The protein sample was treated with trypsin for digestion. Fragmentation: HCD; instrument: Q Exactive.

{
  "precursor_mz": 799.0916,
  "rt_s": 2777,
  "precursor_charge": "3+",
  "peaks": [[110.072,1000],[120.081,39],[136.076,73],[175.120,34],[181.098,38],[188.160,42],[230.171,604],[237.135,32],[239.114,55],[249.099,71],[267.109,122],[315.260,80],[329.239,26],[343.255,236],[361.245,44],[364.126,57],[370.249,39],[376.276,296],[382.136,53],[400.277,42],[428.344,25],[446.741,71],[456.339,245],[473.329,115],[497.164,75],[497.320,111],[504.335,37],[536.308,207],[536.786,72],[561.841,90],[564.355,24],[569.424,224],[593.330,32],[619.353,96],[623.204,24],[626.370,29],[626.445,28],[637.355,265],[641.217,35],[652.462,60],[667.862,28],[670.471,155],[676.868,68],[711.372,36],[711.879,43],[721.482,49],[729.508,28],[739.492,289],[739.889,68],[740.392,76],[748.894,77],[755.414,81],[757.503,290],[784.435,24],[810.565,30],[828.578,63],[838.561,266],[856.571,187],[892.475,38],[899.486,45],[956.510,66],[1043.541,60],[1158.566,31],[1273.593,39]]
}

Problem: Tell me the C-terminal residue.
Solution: That is lysine (K).

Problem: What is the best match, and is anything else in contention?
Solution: [TMT6plex]-LLLTSVHEDDSGVYTC[Carbamidomethyl]K[TMT6plex], very strong, 99%

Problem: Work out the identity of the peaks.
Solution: y1 = 376.276; y2 = 536.308; y3 = 637.355; y5 = 899.486; y6 = 956.510; y7 = 1043.541; y8 = 1158.566; y9 = 1273.593; b1 = 343.255; b2 = 456.339; b3 = 569.424; b4 = 670.471; b5 = 757.503; b6 = 856.571; b7 2+ = 497.320; b8 2+ = 561.841; b9 2+ = 619.353; b10 2+ = 676.868; b12 2+ = 748.894; b4-H2O = 652.462; b5-H2O = 739.492; b6-H2O = 838.561; b10-H2O 2+ = 667.862; b11-H2O 2+ = 711.372; b12-H2O 2+ = 739.889; a1 = 315.260; a2 = 428.344; a5 = 729.508; a6 = 828.578; VH internal = 237.135; HE-CO internal = 239.114; HE-H2O internal = 249.099; HE internal = 267.109; HED-H2O internal = 364.126; HED internal = 382.136; HEDD internal = 497.164; imm H = 110.072; imm Y = 136.076; cleaved tag = 230.171; b11-H2O 2+ isotope = 711.879; b12-H2O 2+ isotope = 740.392